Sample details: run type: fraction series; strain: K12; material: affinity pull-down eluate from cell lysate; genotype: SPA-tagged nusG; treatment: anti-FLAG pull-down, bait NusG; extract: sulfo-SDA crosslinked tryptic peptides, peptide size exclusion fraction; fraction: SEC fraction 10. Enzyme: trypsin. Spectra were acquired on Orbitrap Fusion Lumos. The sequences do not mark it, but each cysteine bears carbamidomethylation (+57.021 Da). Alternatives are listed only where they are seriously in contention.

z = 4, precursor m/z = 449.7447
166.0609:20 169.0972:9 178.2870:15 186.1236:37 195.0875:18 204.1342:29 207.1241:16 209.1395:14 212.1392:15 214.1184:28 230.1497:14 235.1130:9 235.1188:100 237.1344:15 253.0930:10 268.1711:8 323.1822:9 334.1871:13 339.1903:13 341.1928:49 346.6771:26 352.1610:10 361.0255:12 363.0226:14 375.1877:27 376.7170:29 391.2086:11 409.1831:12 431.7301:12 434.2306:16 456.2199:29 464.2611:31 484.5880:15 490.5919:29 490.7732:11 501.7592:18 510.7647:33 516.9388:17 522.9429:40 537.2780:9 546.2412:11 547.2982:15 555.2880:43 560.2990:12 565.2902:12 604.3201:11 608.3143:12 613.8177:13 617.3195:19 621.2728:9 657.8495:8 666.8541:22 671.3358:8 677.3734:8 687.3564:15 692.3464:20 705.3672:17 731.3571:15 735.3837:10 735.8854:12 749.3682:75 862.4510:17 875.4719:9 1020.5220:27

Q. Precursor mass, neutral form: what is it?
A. 1794.950 Da, where the mass equals 4 times (m/z − 1.00728).

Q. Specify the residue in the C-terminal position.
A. Lysine (K).

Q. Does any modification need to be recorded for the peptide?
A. No, none to report.

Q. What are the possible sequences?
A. TKPHVNVGTIGHVDHGK (prob. 0.99)

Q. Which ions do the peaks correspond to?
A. 186.1236 -> y2-H2O, 195.0875 -> int. GH, 204.1342 -> y2, 207.1241 -> int. PH-CO, 209.1395 -> int. HV-CO, 212.1392 -> b2-H2O, 214.1184 -> int. VN, 230.1497 -> b2, 235.1188 -> int. PH, 237.1344 -> int. HV, 253.0930 -> int. DH, 323.1822 -> y3-H2O, 334.1871 -> int. PHV, 339.1903 -> b6²⁺, 341.1928 -> y3, 346.6771 -> y6²⁺, 352.1610 -> int. HVD, 375.1877 -> y7²⁺, 409.1831 -> int. GHVD, 431.7301 -> y8²⁺, 456.2199 -> y4, 464.2611 -> b4, 490.5919 -> y14³⁺, 501.7592 -> y10-H2O²⁺, 510.7647 -> y10²⁺, 522.9429 -> y15³⁺, 537.2780 -> y5-H2O, 547.2982 -> int. PHVNV, 555.2880 -> y5, 560.2990 -> y11²⁺, 604.3201 -> int. PHVNVG, 608.3143 -> y12-H2O²⁺, 617.3195 -> y12²⁺, 657.8495 -> y13-H2O²⁺, 666.8541 -> y13²⁺, 677.3734 -> b6, 692.3464 -> y6, 731.3571 -> y7-H2O, 735.3837 -> y14²⁺, 735.8854 -> y14²⁺+i, 749.3682 -> y7, 862.4510 -> y8, 1020.5220 -> y10

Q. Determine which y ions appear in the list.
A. y2, y3, y4, y5, y6, y7, y8, y10, y11, y12, y13, y14 and y15.

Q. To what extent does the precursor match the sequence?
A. The computed m/z is 449.7445; the error is therefore +0.4 ppm.